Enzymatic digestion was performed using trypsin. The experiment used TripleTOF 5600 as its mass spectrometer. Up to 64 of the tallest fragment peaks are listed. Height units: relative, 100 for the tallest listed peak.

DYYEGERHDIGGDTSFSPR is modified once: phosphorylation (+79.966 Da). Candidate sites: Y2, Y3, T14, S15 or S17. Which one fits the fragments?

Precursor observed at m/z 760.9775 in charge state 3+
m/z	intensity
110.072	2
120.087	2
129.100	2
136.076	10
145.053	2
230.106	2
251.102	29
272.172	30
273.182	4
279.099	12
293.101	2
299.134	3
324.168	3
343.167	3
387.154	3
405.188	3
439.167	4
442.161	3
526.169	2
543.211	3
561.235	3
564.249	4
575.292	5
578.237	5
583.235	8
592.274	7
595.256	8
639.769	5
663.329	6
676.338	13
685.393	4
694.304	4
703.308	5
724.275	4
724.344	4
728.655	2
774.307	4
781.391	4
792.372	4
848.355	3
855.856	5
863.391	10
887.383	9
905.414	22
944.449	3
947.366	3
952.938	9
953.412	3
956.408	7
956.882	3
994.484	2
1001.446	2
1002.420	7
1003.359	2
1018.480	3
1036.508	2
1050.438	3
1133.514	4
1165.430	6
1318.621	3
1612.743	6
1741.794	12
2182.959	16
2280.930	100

With the modification at S17, the peptide reads DYYEGERHDIGGDTSFS[+79.9663]PR. The modification must be on S17, not on S15, to fit y3 at 439.167 and b15++ at 848.355. y3 at 439.167 and b15++ at 848.355 can be explained by S17 but not by T14. b9++ at 583.235, b10++ at 639.769 and y15++ at 855.856: consistent with S17, not with Y3.

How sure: 98%
Matched peaks: 272.172 [y2], 439.167 [y3], 774.307 [y6], 855.856 [y15++], 279.099 [b2], 442.161 [b3], 1050.438 [b8], 583.235 [b9++], 639.769 [b10++], 848.355 [b15++], 575.292 [y5-H3PO4], 676.338 [y6-H3PO4], 905.414 [y9-H3PO4], 1018.480 [y10-H3PO4], 1133.514 [y11-H3PO4], 1612.743 [y15-H3PO4], 1741.794 [y16-H3PO4], 952.938 [y17-H3PO4++], 956.408 [b17-H3PO4++], 251.102 [a2], 2280.930 [p], 110.072 [Imm-H], 136.076 [Imm-Y]